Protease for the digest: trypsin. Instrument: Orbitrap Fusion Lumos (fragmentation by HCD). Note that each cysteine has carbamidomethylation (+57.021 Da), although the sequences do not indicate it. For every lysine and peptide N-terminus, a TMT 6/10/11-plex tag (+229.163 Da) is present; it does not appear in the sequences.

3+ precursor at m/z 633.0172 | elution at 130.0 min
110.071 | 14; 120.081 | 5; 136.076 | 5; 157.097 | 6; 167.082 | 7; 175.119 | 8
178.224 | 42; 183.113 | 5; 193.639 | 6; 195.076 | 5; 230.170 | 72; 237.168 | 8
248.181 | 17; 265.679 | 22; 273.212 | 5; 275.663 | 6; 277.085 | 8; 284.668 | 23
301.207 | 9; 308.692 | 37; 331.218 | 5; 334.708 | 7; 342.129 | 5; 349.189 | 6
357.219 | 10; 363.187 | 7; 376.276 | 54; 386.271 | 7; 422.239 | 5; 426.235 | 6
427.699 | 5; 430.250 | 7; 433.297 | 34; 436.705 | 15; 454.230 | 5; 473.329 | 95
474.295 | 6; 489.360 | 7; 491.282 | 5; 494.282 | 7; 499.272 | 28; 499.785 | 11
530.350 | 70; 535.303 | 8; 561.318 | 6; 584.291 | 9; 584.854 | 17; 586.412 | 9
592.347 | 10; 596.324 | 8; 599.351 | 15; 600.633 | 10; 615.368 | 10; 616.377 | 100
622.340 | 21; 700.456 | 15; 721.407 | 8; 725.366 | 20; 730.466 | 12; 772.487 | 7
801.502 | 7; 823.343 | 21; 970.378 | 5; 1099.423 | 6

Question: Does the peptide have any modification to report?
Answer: Yes, the following: phosphorylation on T3.

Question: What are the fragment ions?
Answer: y(1) 376.276 | y(2) 433.297 | y(3) 530.350 | y(3)²⁺ 265.679 | y(5) 730.466 | y(6) 801.502 | y(10)²⁺ 592.347 | b(1) 386.271 | b(1)²⁺ 193.639 | b(8)²⁺ 584.291 | b(3)-H3PO4 616.377 | b(3)-H3PO4²⁺ 308.692 | b(4)-H3PO4²⁺ 357.219 | b(7)-H3PO4²⁺ 499.785 | b(8)-H3PO4²⁺ 535.303 | internal PPSTA 454.230 | F immonium 120.081 | tag ion 230.170

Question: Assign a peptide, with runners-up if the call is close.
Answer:
1. RFT[Phospho]PPSTALSPGK (confidence 0.99)